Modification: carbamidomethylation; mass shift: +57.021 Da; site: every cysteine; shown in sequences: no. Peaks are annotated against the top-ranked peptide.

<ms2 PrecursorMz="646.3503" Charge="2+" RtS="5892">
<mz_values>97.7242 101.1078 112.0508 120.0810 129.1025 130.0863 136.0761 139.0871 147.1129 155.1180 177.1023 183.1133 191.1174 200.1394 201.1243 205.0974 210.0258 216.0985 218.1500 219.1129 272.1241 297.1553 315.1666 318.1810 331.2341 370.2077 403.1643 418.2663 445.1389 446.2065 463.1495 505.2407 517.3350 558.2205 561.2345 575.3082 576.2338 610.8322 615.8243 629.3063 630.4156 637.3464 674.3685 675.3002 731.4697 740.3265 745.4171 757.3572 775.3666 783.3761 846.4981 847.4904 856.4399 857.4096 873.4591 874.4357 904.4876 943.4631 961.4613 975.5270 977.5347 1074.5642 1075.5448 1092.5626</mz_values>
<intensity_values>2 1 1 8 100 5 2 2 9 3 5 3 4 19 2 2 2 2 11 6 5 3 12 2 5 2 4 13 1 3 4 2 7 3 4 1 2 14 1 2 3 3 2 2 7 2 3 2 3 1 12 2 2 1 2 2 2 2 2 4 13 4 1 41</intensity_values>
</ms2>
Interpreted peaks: y1 +K 147.1129, y2 +A 218.1500, y3 +L 331.2341, y4 +S 418.2663, y5 +V 517.3350, y6 +I 630.4156, y7 +T 731.4697, y8 +D 846.4981, y9 +M 977.5347, y10 +D 1092.5626, y11++ +K 610.8322, b2 +AK 200.1394, b3 +D 315.1666, b4 +M 446.2065, b5 +D 561.2345, b7 +TI 775.3666, b8 +V 874.4357, b9 +S 961.4613, y1-H2O 129.1025, y1-NH3 130.0863, y2-NH3 201.1243, y10-NH3 1075.5448, b2-NH3 183.1133, b3-H2O 297.1553, b7-H2O 757.3572, b8-NH3 857.4096, b9-H2O 943.4631, prec-H2O++ 637.3464, internal DMDT 463.1495, imm K 101.1078
Peptide call: AKDMDTIVSLAK (near certain)
Modifications: none
Chemical formula: C55H98N14O19S
Theoretical neutral mass: 1290.6853 Da
Precursor error: +0.5 ppm
Taxon: Staphylococcus aureus
Stretches of unproven order: none

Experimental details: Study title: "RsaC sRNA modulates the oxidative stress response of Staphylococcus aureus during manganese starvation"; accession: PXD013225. organism=Staphylococcus aureus. The study examines how the atypical small RNA RsaC of Staphylococcus aureus controls the oxidative stress response, manganese import and nutritional immunity. Label-free proteomics compared cytoplasmic proteins of tested strains grown for 6 h in BHI or in manganese-depleted (chelex-treated) BHI with or without added MnCl2. Experimental condition: material: cytoplasmic proteins; method: label-free nanoLC-MS/MS. Digest: trypsin.